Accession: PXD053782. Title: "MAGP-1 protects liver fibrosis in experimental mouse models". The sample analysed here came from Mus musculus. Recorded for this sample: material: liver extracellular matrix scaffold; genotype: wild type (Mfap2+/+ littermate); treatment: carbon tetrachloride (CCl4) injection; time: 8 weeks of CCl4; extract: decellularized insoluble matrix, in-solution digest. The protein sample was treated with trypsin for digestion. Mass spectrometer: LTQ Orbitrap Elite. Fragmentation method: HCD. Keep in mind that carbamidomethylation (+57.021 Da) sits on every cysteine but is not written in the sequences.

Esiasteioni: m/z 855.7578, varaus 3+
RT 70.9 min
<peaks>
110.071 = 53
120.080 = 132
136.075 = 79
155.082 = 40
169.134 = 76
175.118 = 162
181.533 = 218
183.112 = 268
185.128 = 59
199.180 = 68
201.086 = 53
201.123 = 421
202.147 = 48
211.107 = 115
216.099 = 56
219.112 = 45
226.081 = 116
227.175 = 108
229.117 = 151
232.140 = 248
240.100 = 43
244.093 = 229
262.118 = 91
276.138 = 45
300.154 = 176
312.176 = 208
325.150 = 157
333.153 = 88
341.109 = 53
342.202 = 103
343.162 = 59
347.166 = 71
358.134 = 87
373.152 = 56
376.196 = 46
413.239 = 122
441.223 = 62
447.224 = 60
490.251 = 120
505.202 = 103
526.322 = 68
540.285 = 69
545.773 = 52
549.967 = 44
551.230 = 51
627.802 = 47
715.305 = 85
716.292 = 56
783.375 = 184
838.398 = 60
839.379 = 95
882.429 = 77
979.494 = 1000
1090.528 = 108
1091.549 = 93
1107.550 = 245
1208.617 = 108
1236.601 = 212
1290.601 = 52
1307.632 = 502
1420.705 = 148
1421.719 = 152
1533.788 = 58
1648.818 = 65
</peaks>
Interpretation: EVNENFAIDLIAQ(+0.98)QPVNEVEHR - confident
Monoisotopic mass: 2564.2507 Da
Cleavages seen: 15 of 21
Protein match: NADH dehydrogenase [ubiquinone] iron-sulfur protein 6, mitochondrial (Ndufs6, P52503)
Location: 54-75
Measured neutral mass: 2564.252 Da
Stretches of unproven order: E1-V2, E4-I8, N17-E18
Annotation:
| m/z | ion |
|---|---|
| 175.118 | y(1) |
| 312.176 | y(2) |
| 441.223 | y(3) |
| 540.285 | y(4) |
| 783.375 | y(6) |
| 882.429 | y(7) |
| 979.494 | y(8) |
| 490.251 | y(8)^2+ |
| 1107.550 | y(9) |
| 1236.601 | y(10) |
| 1307.632 | y(11) |
| 1420.705 | y(12) |
| 1533.788 | y(13) |
| 1648.818 | y(14) |
| 229.117 | b(2) |
| 343.162 | b(3) |
| 1090.528 | y(9)-NH3 |
| 545.773 | y(9)-NH3^2+ |
| 1290.601 | y(11)-NH3 |
| 211.107 | b(2)-H2O |
| 325.150 | b(3)-H2O |
| 715.305 | b(6)-H2O |
| 716.292 | b(6)-NH3 |
| 201.123 | a(2) |
| 185.128 | internal AI |
| 199.180 | internal LI-CO |
| 201.086 | internal AQ(+0.98) |
| 216.099 | internal NE-CO |
| 219.112 | internal FA |
| 226.081 | internal NE-H2O |
| 227.175 | internal LI |
| 244.093 | internal NE |
| 262.118 | internal NF |
| 300.154 | internal AID |
| 333.153 | internal NFA |
| 342.202 | internal IDL |
| 358.134 | internal NEN |
| 413.239 | internal AIDL |
| 447.224 | internal FAID |
| 505.202 | internal NENF |
| 110.071 | immonium H |
| 120.080 | immonium F |
| 1421.719 | y(12) 13C |